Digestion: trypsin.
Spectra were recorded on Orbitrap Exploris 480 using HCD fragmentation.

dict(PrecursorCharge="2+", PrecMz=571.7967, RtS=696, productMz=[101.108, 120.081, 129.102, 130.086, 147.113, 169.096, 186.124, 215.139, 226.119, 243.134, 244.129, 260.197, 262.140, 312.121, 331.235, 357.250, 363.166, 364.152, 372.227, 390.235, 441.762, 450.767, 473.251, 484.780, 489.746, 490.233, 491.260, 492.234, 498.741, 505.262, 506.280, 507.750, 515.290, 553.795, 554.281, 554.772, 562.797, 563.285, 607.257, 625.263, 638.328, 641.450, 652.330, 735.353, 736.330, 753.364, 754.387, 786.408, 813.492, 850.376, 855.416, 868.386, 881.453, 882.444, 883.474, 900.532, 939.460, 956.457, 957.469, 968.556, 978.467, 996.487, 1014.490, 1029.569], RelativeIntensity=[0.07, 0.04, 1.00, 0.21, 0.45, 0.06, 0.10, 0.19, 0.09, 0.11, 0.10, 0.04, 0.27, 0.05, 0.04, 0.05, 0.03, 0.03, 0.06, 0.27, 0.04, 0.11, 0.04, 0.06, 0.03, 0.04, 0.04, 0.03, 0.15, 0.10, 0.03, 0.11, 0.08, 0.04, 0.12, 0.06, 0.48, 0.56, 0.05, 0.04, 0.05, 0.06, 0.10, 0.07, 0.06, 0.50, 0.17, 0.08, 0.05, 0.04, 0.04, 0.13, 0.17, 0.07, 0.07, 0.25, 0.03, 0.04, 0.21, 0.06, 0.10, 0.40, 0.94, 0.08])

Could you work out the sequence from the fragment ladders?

The precursor m/z of 571.7967 at charge 2+ translates to a neutral mass of 1141.579 Da.

The y series goes from the C-terminus, and its starting value is water plus a proton (19.018):
y1 147.113: +128.095 = K
y2 262.140: +115.027 = D
y3 390.235: +128.095 = K
y4 505.262: +115.027 = D
y5 652.330: +147.068 = F
y(n) 957.469: +305.139 = a stretch that the mass alone does not identify
y(n) 1014.490: +57.021 = G
The gap from the last y ion to the whole peptide (MH+) is 128.10, which corresponds to K

b ladder (N-terminus first), start = proton (1.007):
b2 186.124: +185.117 = a gap, perhaps G + K
b(n) 491.260: +305.136 = a stretch that the mass alone does not identify
b(n) 638.328: +147.068 = F
b(n) 753.364: +115.036 = D
b(n) 881.453: +128.089 = K
b(n) 996.487: +115.034 = D
From the final b ion to the whole peptide (MH+ minus water): 128.09 = K

That gives KG(305.136 Da)FDKDK; these steps do not settle the rest.

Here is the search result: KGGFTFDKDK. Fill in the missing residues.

305.136: GFT, 305.138 by calculation
Its calculated mass is 1141.577 Da, and the precursor gives 1141.579.

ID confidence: 99%
Assigned peaks: 129.102: y1-18, 1014.490: y9, 563.285: parent-17(2+), 753.364: b7, 562.797: parent-18(2+), 147.113: y1, 996.487: b9, 390.235: y3, 262.140: y2, 957.469: y8, 130.086: y1-17, 881.453: b8, 498.741: b9(2+), 507.750: y9(2+), 978.467: b9-18, 244.129: y2-18, 186.124: b2, 505.262: y4, 652.330: y5, 226.119: b3-17, 101.108: a1, 882.444: y7-18, 735.353: b7-18, 372.227: y3-18, 736.330: b7-17, 169.096: b2-17, 638.328: b6, 490.233: b9-17(2+), 491.260: b5, 473.251: b5-18, 120.081: imm(F), 363.166: GGFT internal, 939.460: y8-18, 364.152: TFD internal